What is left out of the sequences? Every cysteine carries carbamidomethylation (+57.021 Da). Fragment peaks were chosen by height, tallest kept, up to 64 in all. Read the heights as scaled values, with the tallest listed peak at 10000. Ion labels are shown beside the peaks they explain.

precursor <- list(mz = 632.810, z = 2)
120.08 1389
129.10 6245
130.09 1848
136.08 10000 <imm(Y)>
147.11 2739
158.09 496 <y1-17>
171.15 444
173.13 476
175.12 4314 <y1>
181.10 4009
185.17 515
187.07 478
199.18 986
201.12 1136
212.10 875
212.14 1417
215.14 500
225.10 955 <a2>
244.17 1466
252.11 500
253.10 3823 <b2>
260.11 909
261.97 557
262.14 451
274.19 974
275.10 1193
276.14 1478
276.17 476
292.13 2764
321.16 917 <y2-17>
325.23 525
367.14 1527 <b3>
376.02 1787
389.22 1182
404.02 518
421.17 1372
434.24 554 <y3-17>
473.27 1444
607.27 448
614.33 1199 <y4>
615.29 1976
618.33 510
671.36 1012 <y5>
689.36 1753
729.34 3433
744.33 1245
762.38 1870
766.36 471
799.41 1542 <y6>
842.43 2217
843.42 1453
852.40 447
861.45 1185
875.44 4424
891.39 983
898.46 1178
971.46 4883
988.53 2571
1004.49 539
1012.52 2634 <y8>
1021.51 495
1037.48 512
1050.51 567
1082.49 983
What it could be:
#1 DHNVQGYIYR (very strong)
Modified residues: none
Elemental formula: C56H81N17O17
Calculated mass: 1263.5996 Da
Share of listed intensity explained: 28%
Residues whose order the peaks leave open: D1-H2, Y7-Y9

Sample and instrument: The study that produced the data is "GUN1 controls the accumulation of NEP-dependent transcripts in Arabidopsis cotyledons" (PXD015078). The sample was obtained from Arabidopsis thaliana. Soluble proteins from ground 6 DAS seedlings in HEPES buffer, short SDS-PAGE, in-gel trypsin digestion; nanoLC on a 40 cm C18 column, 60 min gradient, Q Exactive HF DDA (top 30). Sample conditions: strain: Col-0; genotype: wild type; material: seedlings (cotyledons); treatment: none (no lincomycin); time: 6 days after sowing; extract: soluble protein fraction. Protein cleavage by trypsin.